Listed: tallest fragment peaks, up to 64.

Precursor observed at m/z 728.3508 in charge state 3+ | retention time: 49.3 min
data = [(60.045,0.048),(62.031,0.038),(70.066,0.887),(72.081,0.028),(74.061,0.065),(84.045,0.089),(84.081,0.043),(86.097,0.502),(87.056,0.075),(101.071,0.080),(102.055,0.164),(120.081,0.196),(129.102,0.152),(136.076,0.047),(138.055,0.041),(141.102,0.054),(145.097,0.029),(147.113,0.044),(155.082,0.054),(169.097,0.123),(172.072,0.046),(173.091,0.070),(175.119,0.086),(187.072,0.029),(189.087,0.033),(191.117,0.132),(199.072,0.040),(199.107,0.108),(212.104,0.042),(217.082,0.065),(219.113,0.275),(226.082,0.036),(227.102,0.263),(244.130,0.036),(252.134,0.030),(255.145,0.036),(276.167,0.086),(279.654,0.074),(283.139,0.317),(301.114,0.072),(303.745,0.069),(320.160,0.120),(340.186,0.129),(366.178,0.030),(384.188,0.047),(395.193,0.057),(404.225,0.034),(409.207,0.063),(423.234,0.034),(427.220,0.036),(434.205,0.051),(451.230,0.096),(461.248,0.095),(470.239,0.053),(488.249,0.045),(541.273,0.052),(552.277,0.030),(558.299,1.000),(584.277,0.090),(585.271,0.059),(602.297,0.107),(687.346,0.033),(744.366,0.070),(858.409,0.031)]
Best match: FATPANPAPELSENGEPGQTR
How sure: 99%
Elemental formula: C93H143N27O34
Theoretical neutral mass: 2182.0291 Da
Matched intensity: 89%
Backbone bonds with an ion: 12 of 20
Order not fixed by the main ion series: F1-A2, P4-A5, P7-E13
Assignments: 558.30 -> y5+, 70.07 -> P immonium, 86.10 -> L/I immonium, 283.14 -> internal-PAN, 219.11 -> b2+, 227.10 -> internal-PE, 120.08 -> F immonium, 102.06 -> E immonium, 191.12 -> a2+, 340.19 -> internal-PEL, 169.10 -> internal-PA, 320.16 -> b3+, 199.11 -> internal-TP, 602.30 -> b6+, 451.23 -> internal-PANPA, 461.25 -> y4+, 584.28 -> b6-H2O+, 84.05 -> E-H2O immonium, 175.12 -> y1+, 276.17 -> y2+, 101.07 -> Q immonium, 87.06 -> N immonium, 279.65 -> y5++, 301.11 -> internal-ENG, 173.09 -> internal-AT, 744.37 -> y7+, 217.08 -> internal-SE, 74.06 -> T immonium, 585.27 -> b6-NH3+, 395.19 -> internal-PAPE, 141.10 -> internal-PA-CO, 155.08 -> internal-PG, 470.24 -> b5-H2O+, 541.27 -> y5-NH3+, 60.05 -> S immonium, 384.19 -> internal-TPAN, 172.07 -> internal-NG, 488.25 -> b5+, 212.10 -> internal-NP, 199.07 -> internal-SE-H2O, 427.22 -> internal-PELS, 404.23 -> y3+, 687.35 -> y6+, 189.09 -> internal-SE-CO, 858.41 -> y8+, 187.07 -> internal-GE, 145.10 -> internal-AT-CO

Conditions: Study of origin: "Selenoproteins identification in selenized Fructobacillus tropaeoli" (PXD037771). Sample species: Fructobacillus tropaeoli. Recorded for this sample: strain: CRL 2034; material: cell-free extract; medium: MRSf; time: 24 h growth; extract: size-exclusion chromatography selenium peak fraction, trypsin digest. The peptides result from digestion with trypsin. Fragmentation: HCD; instrument: Q Exactive HF.